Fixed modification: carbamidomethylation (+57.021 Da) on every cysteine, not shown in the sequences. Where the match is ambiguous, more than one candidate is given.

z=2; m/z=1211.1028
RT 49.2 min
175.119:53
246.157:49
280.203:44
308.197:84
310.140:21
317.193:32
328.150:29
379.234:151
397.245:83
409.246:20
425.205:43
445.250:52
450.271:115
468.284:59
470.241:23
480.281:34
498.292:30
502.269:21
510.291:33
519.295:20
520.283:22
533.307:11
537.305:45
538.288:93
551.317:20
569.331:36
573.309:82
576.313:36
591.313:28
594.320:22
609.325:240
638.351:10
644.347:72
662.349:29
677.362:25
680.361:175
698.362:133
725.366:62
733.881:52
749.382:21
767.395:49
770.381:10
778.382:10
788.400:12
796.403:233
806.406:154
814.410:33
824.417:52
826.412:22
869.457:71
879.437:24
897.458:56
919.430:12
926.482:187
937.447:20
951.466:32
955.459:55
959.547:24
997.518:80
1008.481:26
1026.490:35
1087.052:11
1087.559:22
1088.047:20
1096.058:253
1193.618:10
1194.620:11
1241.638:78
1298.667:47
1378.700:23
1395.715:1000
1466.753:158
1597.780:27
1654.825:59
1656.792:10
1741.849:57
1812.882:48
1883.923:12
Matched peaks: 1395.715 is y14, 1096.058 is y23++, 609.325 is b6, 926.482 is y9, 680.361 is b7, 1466.753 is y15, 806.406 is b9-H2O, 379.234 is int. PPLA, 698.362 is y14++, 450.271 is int. PPLAA, 538.288 is b5, 308.197 is int. PPL, 573.309 is y5, 997.518 is y10, 1241.638 is y12, 644.347 is y6, 869.457 is y8, 725.366 is y15-NH3++, 1654.825 is y17, 1741.849 is y18, 955.459 is b10, 175.119 is y1, 824.417 is b9, 733.881 is y15++, 445.250 is y4, 767.395 is b8, 246.157 is y2, 1812.882 is y19, 1298.667 is y13, 537.305 is int. PPLAAS, 425.205 is b4, 1026.490 is b11, 510.291 is a5, 317.193 is y3, 328.150 is b3, 662.349 is b7-H2O, 591.313 is b6-H2O, 1597.780 is y16, 1008.481 is b11-H2O, 1378.700 is y14-NH3, 470.241 is int. PGPFA, 520.283 is b5-H2O, 1087.559 is y23-H2O++ iso1, 310.140 is b3-H2O, 749.382 is b8-H2O, 937.447 is b10-H2O, 409.246 is int. TPPL, 1883.923 is y20, 1087.052 is y23-H2O++
Best hit: [+42.0106]-STPPLAASGMAPGPFAGPQAQQAAR
Confidence in the match: 99%
Not ruled out: n/a
Mods: acetylation on the N-terminus
Formula: C105H165N31O33S
Bonds covered: 21 of 24
From protein: Mediator of RNA polymerase II transcription subunit 30 (MED30, Q96HR3)
Observed mass: 2420.191 Da

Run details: Sample organism: Homo sapiens. Digest: trypsin. Fragmentation method: HCD.